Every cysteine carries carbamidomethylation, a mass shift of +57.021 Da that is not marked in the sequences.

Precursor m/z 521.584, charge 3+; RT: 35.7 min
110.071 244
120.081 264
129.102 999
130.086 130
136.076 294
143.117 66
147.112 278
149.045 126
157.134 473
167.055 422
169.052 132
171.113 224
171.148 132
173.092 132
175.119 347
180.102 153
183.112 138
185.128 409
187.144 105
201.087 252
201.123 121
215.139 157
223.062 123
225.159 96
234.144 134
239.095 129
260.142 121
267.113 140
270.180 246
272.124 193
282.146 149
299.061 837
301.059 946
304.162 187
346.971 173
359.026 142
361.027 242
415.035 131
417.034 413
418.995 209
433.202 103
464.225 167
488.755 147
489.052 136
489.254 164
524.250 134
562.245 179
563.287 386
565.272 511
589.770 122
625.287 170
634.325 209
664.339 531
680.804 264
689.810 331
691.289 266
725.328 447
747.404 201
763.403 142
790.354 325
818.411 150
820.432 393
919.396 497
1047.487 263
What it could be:
1. IAEAMKEVEEEER	0.99
Mods: none
Elemental formula: C64H107N17O26S
Theoretical neutral mass: 1561.7294 Da
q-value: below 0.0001
Order not fixed by the main ion series: none
Ion assignments: 919.396: y(7); 157.134: a(2); 725.328: y(12)(2+); 185.128: b(2); 175.119: y(1); 689.810: y(11)(2+); 790.354: y(6); 691.289: y(5); 680.804: y(11)-H2O(2+); 1047.487: y(8); 272.124: AEA internal; 304.162: y(2); 562.245: y(4); 625.287: y(10)(2+); 524.250: y(8)(2+); 589.770: y(9)(2+); 433.202: y(3)
Likely interfering peptide: M[+15.9949]QKEITALAPSTMK (3+), giving 147.112: y(1); 563.287: y(5); 634.325: y(6); 747.404: y(7); 818.411: b(7)

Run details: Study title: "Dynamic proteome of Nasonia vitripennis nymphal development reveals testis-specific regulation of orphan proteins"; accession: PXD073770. Species of origin: Nasonia vitripennis. Enzyme used for proteolysis: trypsin. Analysis was carried out on Q Exactive HF.